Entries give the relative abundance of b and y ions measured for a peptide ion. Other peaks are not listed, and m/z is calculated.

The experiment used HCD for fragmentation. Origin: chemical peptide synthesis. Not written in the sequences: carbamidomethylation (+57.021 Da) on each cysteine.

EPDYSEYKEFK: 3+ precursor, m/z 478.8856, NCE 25
mass = 147.113; intensity = 4; ann = y1 | mass = 276.163; intensity = 3; ann = y4^2 | mass = 294.181; intensity = 16; ann = y2 | mass = 357.695; intensity = 13; ann = y5^2 | mass = 422.216; intensity = 6; ann = y6^2 | mass = 423.224; intensity = 2; ann = y3 |
mass = 465.732; intensity = 94; ann = y7^2 | mass = 547.264; intensity = 46; ann = y8^2 | mass = 551.319; intensity = 3; ann = y4 | mass = 604.777; intensity = 100; ann = y9^2 | mass = 653.304; intensity = 4; ann = y10^2 | mass = 714.382; intensity = 10; ann = y5 |
mass = 843.425; intensity = 5; ann = y6 | mass = 930.457; intensity = 12; ann = y7

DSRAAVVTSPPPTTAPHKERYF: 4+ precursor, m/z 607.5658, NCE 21
mass = 300.659; intensity = 2; ann = b6^2 | mass = 350.193; intensity = 6; ann = b7^2 | mass = 400.717; intensity = 10; ann = b8^2 | mass = 444.233; intensity = 4; ann = b9^2 | mass = 481.917; intensity = 5; ann = y12^3 | mass = 492.759; intensity = 2; ann = b10^2 |
mass = 501.242; intensity = 2; ann = b5 | mass = 514.268; intensity = 100; ann = y13^3 | mass = 543.279; intensity = 15; ann = y14^3 | mass = 576.962; intensity = 4; ann = y15^3 | mass = 600.310; intensity = 17; ann = b6 | mass = 673.846; intensity = 10; ann = y11^2 |
mass = 699.378; intensity = 16; ann = b7 | mass = 700.371; intensity = 4; ann = b20^3 | mass = 722.373; intensity = 45; ann = y12^2 | mass = 770.899; intensity = 77; ann = y13^2 | mass = 771.410; intensity = 51; ann = y21^3 | mass = 800.426; intensity = 9; ann = b8 |
mass = 814.415; intensity = 21; ann = y14^2 | mass = 864.939; intensity = 15; ann = y15^2 | mass = 887.458; intensity = 20; ann = b9

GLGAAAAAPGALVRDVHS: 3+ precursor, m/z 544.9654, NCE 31
mass = 106.050; intensity = 4; ann = y1 | mass = 171.113; intensity = 34; ann = b2 | mass = 228.134; intensity = 39; ann = b3 | mass = 243.109; intensity = 15; ann = y2 | mass = 299.171; intensity = 14; ann = b4 | mass = 342.177; intensity = 25; ann = y3 |
mass = 370.208; intensity = 8; ann = b5 | mass = 441.246; intensity = 4; ann = b6 | mass = 457.204; intensity = 1; ann = y4 | mass = 477.262; intensity = 3; ann = y9^2 | mass = 512.283; intensity = 2; ann = b7 | mass = 525.788; intensity = 100; ann = y10^2 |
mass = 561.307; intensity = 31; ann = y11^2 | mass = 596.825; intensity = 20; ann = y12^2 | mass = 613.305; intensity = 3; ann = y5 | mass = 632.344; intensity = 22; ann = y13^2 | mass = 667.862; intensity = 17; ann = y14^2 | mass = 703.381; intensity = 2; ann = y15^2 |
mass = 712.374; intensity = 4; ann = y6 | mass = 731.892; intensity = 11; ann = y16^2 | mass = 825.458; intensity = 4; ann = y7 | mass = 896.495; intensity = 2; ann = y8 | mass = 953.516; intensity = 5; ann = y9 | mass = 1050.569; intensity = 33; ann = y10 |
mass = 1121.606; intensity = 5; ann = y11 | mass = 1192.643; intensity = 2; ann = y12

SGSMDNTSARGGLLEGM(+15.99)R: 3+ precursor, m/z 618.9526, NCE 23
mass = 145.061; intensity = 13; ann = b2 | mass = 232.093; intensity = 20; ann = b3 | mass = 311.155; intensity = 3; ann = y5^2 | mass = 363.133; intensity = 3; ann = b4 | mass = 379.176; intensity = 6; ann = y3 | mass = 478.160; intensity = 8; ann = b5 |
mass = 502.769; intensity = 4; ann = y9^2 | mass = 504.214; intensity = 2; ann = b10^2 | mass = 508.218; intensity = 10; ann = y4 | mass = 538.287; intensity = 8; ann = y10^2 | mass = 561.236; intensity = 2; ann = b12^2 | mass = 581.803; intensity = 23; ann = y11^2 |
mass = 617.778; intensity = 6; ann = b13^2 | mass = 621.302; intensity = 11; ann = y5 | mass = 632.327; intensity = 26; ann = y12^2 | mass = 674.320; intensity = 2; ann = b14^2 | mass = 689.349; intensity = 37; ann = y13^2 | mass = 693.251; intensity = 2; ann = b7 |
mass = 734.387; intensity = 2; ann = y6 | mass = 738.841; intensity = 7; ann = b15^2 | mass = 746.862; intensity = 100; ann = y14^2 | mass = 812.383; intensity = 52; ann = y15^2 | mass = 848.429; intensity = 3; ann = y8 | mass = 855.898; intensity = 34; ann = y16^2 |
mass = 884.409; intensity = 9; ann = y17^2 | mass = 1234.548; intensity = 1; ann = b13

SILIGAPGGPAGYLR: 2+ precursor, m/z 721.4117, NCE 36
mass = 175.119; intensity = 6; ann = y1 | mass = 201.123; intensity = 39; ann = b2 | mass = 288.203; intensity = 1; ann = y2 | mass = 314.207; intensity = 22; ann = b3 | mass = 444.240; intensity = 11; ann = y9^2 | mass = 484.313; intensity = 1; ann = b5 |
mass = 508.288; intensity = 3; ann = y4 | mass = 676.378; intensity = 5; ann = y6 | mass = 733.399; intensity = 5; ann = y7 | mass = 790.421; intensity = 11; ann = y8 | mass = 887.473; intensity = 100; ann = y9 | mass = 958.510; intensity = 10; ann = y10 |
mass = 1015.532; intensity = 63; ann = y11 | mass = 1128.616; intensity = 15; ann = y12 | mass = 1241.700; intensity = 4; ann = y13

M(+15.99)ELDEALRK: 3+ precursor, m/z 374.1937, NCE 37
mass = 147.113; intensity = 16; ann = y1 | mass = 152.111; intensity = 2; ann = y2^2 | mass = 208.653; intensity = 8; ann = y3^2 | mass = 244.171; intensity = 23; ann = y4^2 | mass = 277.085; intensity = 9; ann = b2 | mass = 303.214; intensity = 47; ann = y2 |
mass = 308.692; intensity = 6; ann = y5^2 | mass = 366.206; intensity = 21; ann = y6^2 | mass = 390.169; intensity = 7; ann = b3 | mass = 416.298; intensity = 99; ann = y3 | mass = 422.748; intensity = 2; ann = y7^2 | mass = 487.335; intensity = 100; ann = y4 |
mass = 505.196; intensity = 6; ann = b4 | mass = 616.378; intensity = 44; ann = y5 | mass = 731.405; intensity = 58; ann = y6 | mass = 844.489; intensity = 3; ann = y7

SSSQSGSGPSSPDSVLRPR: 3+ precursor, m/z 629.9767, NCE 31
mass = 175.071; intensity = 12; ann = b2 | mass = 175.119; intensity = 2; ann = y1 | mass = 272.172; intensity = 5; ann = y2 | mass = 364.232; intensity = 7; ann = y6^2 | mass = 390.162; intensity = 3; ann = b4 | mass = 470.272; intensity = 7; ann = y8^2 |
mass = 477.194; intensity = 3; ann = b5 | mass = 513.788; intensity = 5; ann = y9^2 | mass = 557.304; intensity = 3; ann = y10^2 | mass = 605.831; intensity = 29; ann = y11^2 | mass = 634.341; intensity = 37; ann = y12^2 | mass = 677.857; intensity = 24; ann = y13^2 |
mass = 706.368; intensity = 68; ann = y14^2 | mass = 727.457; intensity = 8; ann = y6 | mass = 749.884; intensity = 100; ann = y15^2 | mass = 813.913; intensity = 11; ann = y16^2 | mass = 857.429; intensity = 13; ann = y17^2 | mass = 939.537; intensity = 2; ann = y8

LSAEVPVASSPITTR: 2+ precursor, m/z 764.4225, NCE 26
mass = 201.123; intensity = 2; ann = b2 | mass = 272.160; intensity = 2; ann = b3 | mass = 401.203; intensity = 18; ann = b4 | mass = 500.271; intensity = 15; ann = b5 | mass = 514.790; intensity = 14; ann = y10^2 | mass = 564.325; intensity = 3; ann = y11^2 |
mass = 587.351; intensity = 2; ann = y5 | mass = 597.324; intensity = 1; ann = b6 | mass = 674.383; intensity = 3; ann = y6 | mass = 761.415; intensity = 6; ann = y7 | mass = 832.452; intensity = 7; ann = y8 | mass = 931.521; intensity = 3; ann = y9 |
mass = 1028.573; intensity = 100; ann = y10 | mass = 1127.642; intensity = 4; ann = y11 | mass = 1256.684; intensity = 1; ann = y12

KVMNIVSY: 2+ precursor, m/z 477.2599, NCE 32
mass = 182.081; intensity = 100; ann = y1 | mass = 228.171; intensity = 2; ann = b2 | mass = 269.113; intensity = 93; ann = y2 | mass = 359.211; intensity = 3; ann = b3 | mass = 368.182; intensity = 2; ann = y3 | mass = 386.723; intensity = 3; ann = b7^2 |
mass = 473.254; intensity = 16; ann = b4 | mass = 586.338; intensity = 59; ann = b5 | mass = 685.407; intensity = 22; ann = b6 | mass = 772.439; intensity = 6; ann = b7

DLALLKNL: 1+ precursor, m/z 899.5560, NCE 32
mass = 229.118; intensity = 20; ann = b2 | mass = 246.145; intensity = 5; ann = y2 | mass = 300.155; intensity = 100; ann = b3 | mass = 374.240; intensity = 31; ann = y3 | mass = 413.239; intensity = 63; ann = b4 | mass = 487.324; intensity = 11; ann = y4 |
mass = 526.324; intensity = 15; ann = b5 | mass = 600.408; intensity = 5; ann = y5 | mass = 654.419; intensity = 2; ann = b6 | mass = 671.445; intensity = 3; ann = y6 | mass = 768.461; intensity = 14; ann = b7